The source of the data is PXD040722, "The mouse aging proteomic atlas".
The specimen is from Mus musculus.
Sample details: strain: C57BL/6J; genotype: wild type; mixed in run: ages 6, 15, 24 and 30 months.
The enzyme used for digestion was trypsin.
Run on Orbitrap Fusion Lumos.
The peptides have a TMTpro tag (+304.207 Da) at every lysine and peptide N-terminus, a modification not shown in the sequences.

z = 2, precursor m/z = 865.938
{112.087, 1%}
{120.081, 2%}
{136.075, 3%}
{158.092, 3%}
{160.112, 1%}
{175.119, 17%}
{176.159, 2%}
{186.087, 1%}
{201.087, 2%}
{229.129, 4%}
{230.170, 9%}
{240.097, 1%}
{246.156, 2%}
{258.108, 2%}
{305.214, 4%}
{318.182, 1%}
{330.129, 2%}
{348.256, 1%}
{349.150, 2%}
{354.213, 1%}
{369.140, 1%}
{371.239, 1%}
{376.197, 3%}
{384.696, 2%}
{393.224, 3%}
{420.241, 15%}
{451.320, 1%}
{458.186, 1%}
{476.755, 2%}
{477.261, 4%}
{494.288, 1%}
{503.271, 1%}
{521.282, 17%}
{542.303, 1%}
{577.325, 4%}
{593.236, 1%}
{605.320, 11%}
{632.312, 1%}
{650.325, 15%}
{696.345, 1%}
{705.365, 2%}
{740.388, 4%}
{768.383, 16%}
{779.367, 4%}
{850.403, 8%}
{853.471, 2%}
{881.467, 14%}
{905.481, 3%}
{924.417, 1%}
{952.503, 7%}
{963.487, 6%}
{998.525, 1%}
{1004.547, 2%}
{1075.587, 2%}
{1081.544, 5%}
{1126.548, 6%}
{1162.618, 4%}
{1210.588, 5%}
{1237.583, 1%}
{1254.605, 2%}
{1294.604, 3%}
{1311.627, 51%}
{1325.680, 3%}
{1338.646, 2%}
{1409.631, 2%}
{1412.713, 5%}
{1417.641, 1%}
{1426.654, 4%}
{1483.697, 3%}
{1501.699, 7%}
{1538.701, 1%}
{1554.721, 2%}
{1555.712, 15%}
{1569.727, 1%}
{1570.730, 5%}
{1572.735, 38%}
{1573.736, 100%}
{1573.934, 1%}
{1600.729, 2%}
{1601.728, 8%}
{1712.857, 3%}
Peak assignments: y11 at 1311.627 | y4 at 521.282 | y1 at 175.119 | b4 at 768.383 | y5 at 650.325 | b1 at 420.241 | b5 at 881.467 | b3 at 605.320 | y7 at 850.403 | b6 at 952.503 | y8 at 963.487 | y9 at 1126.548 | b7 at 1081.544 | b8 at 1210.588 | a4 at 740.388 | b2 at 477.261 | y6 at 779.367 | a3 at 577.325 | whole tag at 305.214 | y2-NH3 at 229.129 | y3-NH3 at 376.197 | y3 at 393.224 | y1-NH3 at 158.092 | imm. Y at 136.075 | y11-NH3 at 1294.604 | y2 at 246.156 | internal GQY at 349.150 | y10 at 1254.605 | imm. F at 120.081 | internal EQ at 258.108 | internal AE at 201.087 | b9 at 1338.646 | internal AEE at 330.129 | a5 at 853.471 | internal EQ-H2O at 240.097 | y10-NH3 at 1237.583 | y4-H2O at 503.271 | internal AEEQ at 458.186 | y5-H2O at 632.312 | internal GQ at 186.087 | imm. R-NH3 at 112.087
Match: DGQYLAEEQFAR
Probability: 99%
Calculated mass: 1729.8596 Da; Backbone bonds with an ion: 11 of 11; Source protein: Trichohyalin (Tchh, A0A0B4J1F9); Residues: 1514-1525; Organism: Mus musculus